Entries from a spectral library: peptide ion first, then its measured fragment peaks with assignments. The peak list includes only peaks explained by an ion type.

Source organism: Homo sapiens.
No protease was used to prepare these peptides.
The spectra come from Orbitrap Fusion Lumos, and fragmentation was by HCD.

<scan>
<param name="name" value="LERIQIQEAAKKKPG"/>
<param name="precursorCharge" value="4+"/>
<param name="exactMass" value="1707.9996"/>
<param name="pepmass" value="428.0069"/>
<m_z>173.092 200.139 215.139 242.150 257.197 258.108 279.192 286.150 301.186 314.710 320.692 350.229 371.239 385.291 398.251 399.235 405.745 414.750 423.749 456.328 469.774 470.267 478.779 489.631 511.335 512.318 532.645 535.321 557.376 590.838 612.382 628.414 640.377 699.451 753.461 828.493</m_z>
<RelativeIntensity>4404 557 851 389 1331 341 286 303 922 499 587 1672 706 341 488 895 519 565 294 433 853 1783 937 2429 284 539 10000 997 729 506 601 963 2839 880 310 934</RelativeIntensity>
<label>"y2" "int AK" "a2" "int IQ" "int KK" "int QE" "y5++" "int ER" "y3" "y6++" "b5++" "y7++" "a3" "int KKK" "int RIQ" "b3" "y8-H2O++" "y8++" "p-NH3++++" "int AKKK" "y9-H2O++" "y9-NH3++" "y9++" "y13+++" "int RIQI" "b4" "y14+++" "y10++" "y5" "y11-NH3++" "a5" "y6" "b5" "y7" "b6" "y8"</label>
</scan>
How sure: 99%